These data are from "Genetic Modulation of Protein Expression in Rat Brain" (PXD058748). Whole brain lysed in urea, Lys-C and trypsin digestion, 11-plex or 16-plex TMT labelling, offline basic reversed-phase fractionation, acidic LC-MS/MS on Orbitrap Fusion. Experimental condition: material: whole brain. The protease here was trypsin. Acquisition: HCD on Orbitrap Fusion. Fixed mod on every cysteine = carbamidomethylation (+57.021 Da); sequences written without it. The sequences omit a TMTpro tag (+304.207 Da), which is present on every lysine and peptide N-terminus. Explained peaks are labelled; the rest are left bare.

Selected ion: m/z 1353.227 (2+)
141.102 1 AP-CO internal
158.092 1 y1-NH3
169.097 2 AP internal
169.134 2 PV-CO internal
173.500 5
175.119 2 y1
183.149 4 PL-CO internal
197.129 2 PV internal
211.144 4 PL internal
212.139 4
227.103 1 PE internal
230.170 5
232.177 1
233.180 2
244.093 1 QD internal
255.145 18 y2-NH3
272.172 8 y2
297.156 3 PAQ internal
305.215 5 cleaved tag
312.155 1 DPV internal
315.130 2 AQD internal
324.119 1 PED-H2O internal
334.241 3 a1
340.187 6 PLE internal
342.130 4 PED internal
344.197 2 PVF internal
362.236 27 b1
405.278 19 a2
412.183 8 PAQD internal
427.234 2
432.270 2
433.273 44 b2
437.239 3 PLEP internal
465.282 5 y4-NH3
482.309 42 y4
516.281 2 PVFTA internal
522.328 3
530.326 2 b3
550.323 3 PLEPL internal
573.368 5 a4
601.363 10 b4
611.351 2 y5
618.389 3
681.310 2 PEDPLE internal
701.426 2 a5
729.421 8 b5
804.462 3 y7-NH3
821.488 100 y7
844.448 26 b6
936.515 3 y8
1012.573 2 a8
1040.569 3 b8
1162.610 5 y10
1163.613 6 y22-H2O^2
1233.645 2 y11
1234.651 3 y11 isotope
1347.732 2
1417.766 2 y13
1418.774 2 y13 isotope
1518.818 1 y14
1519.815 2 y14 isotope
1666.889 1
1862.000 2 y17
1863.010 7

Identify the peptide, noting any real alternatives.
{"GAPAQDPVFTALAPEDPLEPLPR": "secure"}